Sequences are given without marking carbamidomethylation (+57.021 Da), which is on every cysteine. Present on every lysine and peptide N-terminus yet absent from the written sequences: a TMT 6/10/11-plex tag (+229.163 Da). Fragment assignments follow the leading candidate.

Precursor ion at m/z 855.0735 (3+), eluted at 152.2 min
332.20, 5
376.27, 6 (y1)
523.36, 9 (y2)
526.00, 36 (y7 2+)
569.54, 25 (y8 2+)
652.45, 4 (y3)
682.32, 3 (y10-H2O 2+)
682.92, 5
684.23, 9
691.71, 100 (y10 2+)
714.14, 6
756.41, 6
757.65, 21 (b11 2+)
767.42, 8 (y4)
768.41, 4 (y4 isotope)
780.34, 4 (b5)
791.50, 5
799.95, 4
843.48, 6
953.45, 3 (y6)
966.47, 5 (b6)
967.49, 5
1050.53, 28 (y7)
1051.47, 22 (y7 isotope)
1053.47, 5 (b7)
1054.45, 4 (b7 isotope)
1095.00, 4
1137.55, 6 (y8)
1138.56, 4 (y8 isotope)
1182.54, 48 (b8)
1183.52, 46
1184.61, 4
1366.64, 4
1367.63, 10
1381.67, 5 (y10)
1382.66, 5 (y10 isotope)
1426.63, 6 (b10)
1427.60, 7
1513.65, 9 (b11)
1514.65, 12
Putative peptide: SQGYDWSEPFSPGEDEFK
Probability: 0.99
Mods: only the fixed ones; Molecular formula: C111[13C]8H165N23[15N]2O38; Calculated mass: 2562.1956 Da; Precursor mass error: +1.2 ppm; Explained intensity: 73%; Cleavages seen: 11 of 17; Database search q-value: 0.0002; Source protein: Dipeptidyl peptidase 9 (DPP9, Q86TI2); Protein positions: 463-480; Taxon: Homo sapiens

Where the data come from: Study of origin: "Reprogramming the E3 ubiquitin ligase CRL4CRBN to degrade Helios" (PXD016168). Material from Homo sapiens was analysed. Conditions of this sample: run type: fraction series; strain: Jurkat; material: cells; health: T-cell acute lymphoblastic leukemia cell line; time: 4 hours; tmt channels: vehicle (DMSO) x3, ALV1 1 µM, ALV2 1 µM; fraction: 1. For digestion, trypsin was used. Which instrument and fragmentation? Orbitrap Fusion Lumos and CID. MS2 resolution: low (0.5 m/z tolerance).